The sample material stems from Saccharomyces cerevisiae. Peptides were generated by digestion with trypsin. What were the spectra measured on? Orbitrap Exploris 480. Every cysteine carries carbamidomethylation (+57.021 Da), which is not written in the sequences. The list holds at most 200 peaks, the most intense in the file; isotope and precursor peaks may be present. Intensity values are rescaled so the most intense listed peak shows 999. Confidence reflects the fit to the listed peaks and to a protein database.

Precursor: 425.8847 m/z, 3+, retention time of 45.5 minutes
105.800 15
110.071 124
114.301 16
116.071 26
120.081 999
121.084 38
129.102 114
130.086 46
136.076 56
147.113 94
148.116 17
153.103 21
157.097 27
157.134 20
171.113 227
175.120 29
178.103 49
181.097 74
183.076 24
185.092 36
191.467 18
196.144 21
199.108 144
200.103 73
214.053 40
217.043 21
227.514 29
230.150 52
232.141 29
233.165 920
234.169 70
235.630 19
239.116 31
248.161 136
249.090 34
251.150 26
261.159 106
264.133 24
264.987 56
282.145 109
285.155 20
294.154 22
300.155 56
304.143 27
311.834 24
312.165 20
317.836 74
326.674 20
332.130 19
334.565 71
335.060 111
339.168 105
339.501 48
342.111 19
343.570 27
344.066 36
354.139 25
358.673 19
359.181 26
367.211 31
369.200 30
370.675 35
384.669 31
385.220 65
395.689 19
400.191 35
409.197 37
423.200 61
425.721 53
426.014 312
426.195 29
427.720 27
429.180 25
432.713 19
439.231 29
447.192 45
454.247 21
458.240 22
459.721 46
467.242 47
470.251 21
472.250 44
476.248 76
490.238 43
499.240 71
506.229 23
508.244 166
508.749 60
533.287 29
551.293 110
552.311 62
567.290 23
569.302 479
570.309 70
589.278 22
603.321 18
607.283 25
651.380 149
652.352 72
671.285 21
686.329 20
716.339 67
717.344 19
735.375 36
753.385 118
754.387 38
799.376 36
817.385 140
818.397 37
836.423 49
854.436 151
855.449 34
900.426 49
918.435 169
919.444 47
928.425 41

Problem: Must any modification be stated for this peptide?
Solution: Yes, the peptide bears oxidation on M6.

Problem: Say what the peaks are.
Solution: Imm-H (110.071), y2-NH3(2+) (116.071), Imm-F (120.081), Imm-F 13C (121.084), y1-H2O (129.102), y1-NH3 (130.086), y1 (147.113), y1 13C (148.116), internal PS-CO (157.097), internal PT-CO (171.113), internal PT-H2O (181.097), internal PS (185.092), internal PT (199.108), y2-H2O (230.150), a2 (233.165), a2 13C (234.169), internal HT (239.116), y2 (248.161), internal TM(ox) (249.090), b2 (261.159), internal PTT-H2O (282.145), y5(2+) (285.155), internal PTT (300.155), y6-CH4SO(2+) (326.674), internal M(ox)PS (332.130), y9(3+) (339.168), y9(3+) 13C (339.501), y6(2+) (358.673), y3-H2O (367.211), y3 (385.220), y7-H2O(2+) (400.191), y7(2+) (409.197), internal PSHT (423.200), y8-CH4SO(2+) (427.720), internal PTTM(ox) (447.192), y8(2+) (459.721), y4 (472.250), y9-CH4SO(2+) (476.248), y9-H2O(2+) (499.240), y9(2+) (508.244), y9(2+) 13C (508.749), y5-H2O (551.293), y5 (569.302), y5 13C (570.309), y6 (716.339), y6 13C (717.344), y7-CH4SO (753.385), y7-CH4SO 13C (754.387), y7-H2O (799.376), y7 (817.385), y8-CH4SO (854.436), y8-H2O (900.426), y8 (918.435), y8 13C (919.444)

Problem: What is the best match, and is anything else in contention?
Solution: FIPTTM(ox)PSHTK (99%)